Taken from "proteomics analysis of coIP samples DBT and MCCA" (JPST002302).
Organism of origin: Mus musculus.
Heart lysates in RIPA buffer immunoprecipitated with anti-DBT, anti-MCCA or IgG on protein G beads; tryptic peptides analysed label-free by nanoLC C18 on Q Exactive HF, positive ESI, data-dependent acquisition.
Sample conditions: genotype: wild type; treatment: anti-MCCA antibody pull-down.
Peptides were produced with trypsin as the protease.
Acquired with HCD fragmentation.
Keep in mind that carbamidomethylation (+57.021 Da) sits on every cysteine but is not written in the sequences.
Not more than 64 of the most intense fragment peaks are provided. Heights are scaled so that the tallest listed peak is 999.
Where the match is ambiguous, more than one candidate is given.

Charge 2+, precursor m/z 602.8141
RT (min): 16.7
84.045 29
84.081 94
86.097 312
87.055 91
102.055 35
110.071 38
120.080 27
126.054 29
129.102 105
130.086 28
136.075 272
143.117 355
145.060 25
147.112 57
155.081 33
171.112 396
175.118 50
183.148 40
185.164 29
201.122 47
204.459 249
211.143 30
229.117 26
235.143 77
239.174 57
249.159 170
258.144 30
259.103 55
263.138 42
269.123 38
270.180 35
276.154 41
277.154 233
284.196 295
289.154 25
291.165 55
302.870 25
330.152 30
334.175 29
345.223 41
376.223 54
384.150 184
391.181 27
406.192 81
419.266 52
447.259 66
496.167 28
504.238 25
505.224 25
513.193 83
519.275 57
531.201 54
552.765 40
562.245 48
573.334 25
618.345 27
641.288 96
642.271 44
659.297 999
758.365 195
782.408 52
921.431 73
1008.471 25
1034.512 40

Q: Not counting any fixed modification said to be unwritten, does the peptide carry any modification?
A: No, none.

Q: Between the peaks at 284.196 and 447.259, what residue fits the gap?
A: Spacing 163.063 -> tyrosine (Y), residue mass 163.063.

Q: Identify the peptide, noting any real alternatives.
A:
#1 AVLYVPGNDEK (99%)

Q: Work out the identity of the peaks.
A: imm E-H2O at 84.05, imm K-NH3 at 84.08, imm L/I at 86.10, imm N at 87.06, imm E at 102.06, y1-H2O at 129.10, y1-NH3 at 130.09, imm Y at 136.08, a2 at 143.12, y1 at 147.11, int PG at 155.08, b2 at 171.11, int YV-CO at 235.14, int LY-CO at 249.16, y2-H2O at 258.14, int YV at 263.14, int PGN at 269.12, y2 at 276.15, int LY at 277.15, b3 at 284.20, y6++ at 330.15, int VLY at 376.22, int PGND at 384.15, y3 at 391.18, a4 at 419.27, b4 at 447.26, y4 at 505.22, int PGNDE at 513.19, y5 at 562.25, y6-H2O at 641.29, y6-NH3 at 642.27, y6 at 659.30, y7 at 758.37, y8 at 921.43, y9 at 1034.51

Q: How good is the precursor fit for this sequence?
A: +0.1 ppm, based on a calculated m/z of 602.8141.